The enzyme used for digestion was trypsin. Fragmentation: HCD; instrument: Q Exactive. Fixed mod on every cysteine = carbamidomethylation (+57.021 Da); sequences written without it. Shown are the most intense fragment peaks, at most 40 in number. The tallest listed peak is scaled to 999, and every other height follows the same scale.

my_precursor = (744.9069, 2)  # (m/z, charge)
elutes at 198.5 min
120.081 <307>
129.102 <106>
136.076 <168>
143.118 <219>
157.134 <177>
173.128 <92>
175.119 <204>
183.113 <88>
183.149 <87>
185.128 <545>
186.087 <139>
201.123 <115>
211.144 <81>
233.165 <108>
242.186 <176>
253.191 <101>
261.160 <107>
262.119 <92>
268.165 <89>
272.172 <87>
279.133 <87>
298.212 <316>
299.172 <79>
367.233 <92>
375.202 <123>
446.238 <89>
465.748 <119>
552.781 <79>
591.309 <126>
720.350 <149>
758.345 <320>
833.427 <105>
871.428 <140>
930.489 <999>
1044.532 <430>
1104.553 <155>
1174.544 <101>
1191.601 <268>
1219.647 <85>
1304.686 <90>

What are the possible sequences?
* IALFNPIETISRD | confident, 99%

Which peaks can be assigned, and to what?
[(120.081, "Imm-F"), (157.134, "a2"), (173.128, "internal IS-CO"), (183.113, "internal IS-H2O"), (183.149, "internal PI-CO"), (185.128, "b2"), (201.123, "internal IS"), (211.144, "internal PI"), (233.165, "internal LF-CO"), (261.160, "internal LF"), (262.119, "internal FN"), (298.212, "b3"), (375.202, "internal LFN"), (446.238, "internal ALFN"), (465.748, "y8++"), (591.309, "y5"), (720.350, "y6"), (930.489, "y8"), (1044.532, "y9"), (1191.601, "y10"), (1304.686, "y11")]

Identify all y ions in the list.
y5, y6, y8, y9, y10 and y11.

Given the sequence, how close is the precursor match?
The computed m/z is 744.9065; the error is therefore +0.6 ppm.

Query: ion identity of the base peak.
m/z 930.489 is identified as y8, representing the last 8 residues (PIETISRD), charge 1+.

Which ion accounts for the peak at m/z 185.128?
The m/z 185.128 peak is b2, meaning the first 2 residues (IA), charge 1+.